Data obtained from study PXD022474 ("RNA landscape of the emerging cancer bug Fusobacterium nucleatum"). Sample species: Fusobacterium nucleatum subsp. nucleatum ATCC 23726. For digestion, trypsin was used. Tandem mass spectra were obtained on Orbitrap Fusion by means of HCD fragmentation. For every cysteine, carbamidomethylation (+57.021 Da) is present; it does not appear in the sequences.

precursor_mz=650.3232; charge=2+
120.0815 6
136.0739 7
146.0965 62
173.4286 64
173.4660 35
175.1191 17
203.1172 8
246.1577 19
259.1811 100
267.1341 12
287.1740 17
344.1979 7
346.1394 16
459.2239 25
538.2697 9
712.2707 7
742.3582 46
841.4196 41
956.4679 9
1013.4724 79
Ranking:
#1 (+26)-LFGDVGFYEAR, probability 85%
Error: +1.8 ppm; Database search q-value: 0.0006; From protein: Exodeoxyribonuclease 7 large subunit (xseA, Q8REN3); Position in protein: 79-89; Species: Fusobacterium nucleatum; Order not fixed by the main ion series: L1-F2, G6-F7, Y8-E9
Labelled peaks: {"175.12": "y(1) +R", "246.16": "y(2) +A", "538.27": "y(4) +YE", "742.36": "y(6) +GF", "841.42": "y(7) +V", "1013.47": "y(9) +GD", "287.17": "b(2) +(+26)-LF", "344.20": "b(3) +G", "459.22": "b(4) +D", "259.18": "a(2)", "120.08": "imm. F", "136.07": "imm. Y"}